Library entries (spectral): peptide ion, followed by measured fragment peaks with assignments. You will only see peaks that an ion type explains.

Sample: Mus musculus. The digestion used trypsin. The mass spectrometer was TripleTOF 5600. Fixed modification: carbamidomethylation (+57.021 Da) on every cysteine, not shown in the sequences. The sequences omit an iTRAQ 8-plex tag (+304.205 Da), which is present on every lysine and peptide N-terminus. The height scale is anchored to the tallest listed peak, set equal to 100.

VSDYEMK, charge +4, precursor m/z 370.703
- Masse 136.075 Int. 100 <imm(Y)>
- Masse 404.280 Int. 19 <b1>
- Masse 451.317 Int. 46 <y1>
- Masse 582.352 Int. 13 <y2>
- Masse 606.344 Int. 28 <b3>
Estimated probability: 98%

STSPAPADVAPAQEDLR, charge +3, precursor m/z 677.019
- Masse 141.103 Int. 14 <internal PA-CO>
- Masse 169.098 Int. 13 <internal PA>
- Masse 175.120 Int. 10 <y1>
- Masse 271.178 Int. 4 <y2-NH3>
- Masse 284.125 Int. 55 <internal PAD>
- Masse 288.204 Int. 41 <y2>
- Masse 297.157 Int. 6 <internal PAQ>
- Masse 383.192 Int. 5 <internal PADV>
- Masse 392.243 Int. 9 <b1>
- Masse 403.229 Int. 5 <y3>
- Masse 426.200 Int. 4 <internal PAQE>
- Masse 452.214 Int. 5 <internal PAPAD>
- Masse 475.278 Int. 5 <b2-H2O>
- Masse 493.290 Int. 7 <b2>
- Masse 532.277 Int. 3 <y4>
- Masse 541.229 Int. 7 <internal PAQED>
- Masse 552.326 Int. 4 <a3>
- Masse 562.312 Int. 23 <b3-H2O>
- Masse 580.322 Int. 31 <b3>
- Masse 659.356 Int. 5 <b4-H2O>
- Masse 660.331 Int. 8 <y5>
- Masse 720.418 Int. 19 <a5>
- Masse 731.368 Int. 13 <y6>
- Masse 748.412 Int. 65 <b5>
- Masse 811.395 Int. 6 <y7-NH3>
- Masse 828.423 Int. 100 <y7>
- Masse 899.460 Int. 28 <y8>
- Masse 998.529 Int. 8 <y9>
- Masse 1031.536 Int. 41 <b8>
- Masse 1113.560 Int. 9 <y10>
- Masse 1184.593 Int. 4 <y11>
- Masse 1281.647 Int. 5 <y12>
Estimated probability: 99%

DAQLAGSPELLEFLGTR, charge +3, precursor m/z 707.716
- Masse 158.092 Int. 28 <y1-NH3>
- Masse 175.117 Int. 44 <y1>
- Masse 420.241 Int. 36 <b1>
- Masse 463.286 Int. 36 <a2>
- Masse 491.275 Int. 19 <b2>
- Masse 593.342 Int. 39 <y5>
- Masse 619.331 Int. 100 <b3>
- Masse 722.385 Int. 33 <y6>
- Masse 732.424 Int. 24 <b4>
- Masse 835.471 Int. 31 <y7>
- Masse 948.553 Int. 29 <y8>
- Masse 1173.601 Int. 22 <b9>
- Masse 1174.645 Int. 33 <y10>
Estimated probability: 99%

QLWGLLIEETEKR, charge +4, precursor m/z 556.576
- Masse 175.118 Int. 12 <y1>
- Masse 244.107 Int. 7 <internal WG>
- Masse 405.274 Int. 11 <a1>
- Masse 433.267 Int. 100 <b1>
- Masse 518.364 Int. 11 <a2>
- Masse 546.352 Int. 52 <b2>
- Masse 604.843 Int. 15 <y7 2+>
- Masse 732.425 Int. 8 <b3>
- Masse 789.463 Int. 23 <b4>
- Masse 837.519 Int. 6 <y4>
- Masse 902.544 Int. 14 <b5>
- Masse 966.558 Int. 8 <y5>
- Masse 1095.597 Int. 17 <y6>
- Masse 1208.689 Int. 10 <y7>
- Masse 1321.768 Int. 14 <y8>
- Masse 1491.875 Int. 12 <y10>
Estimated probability: 99%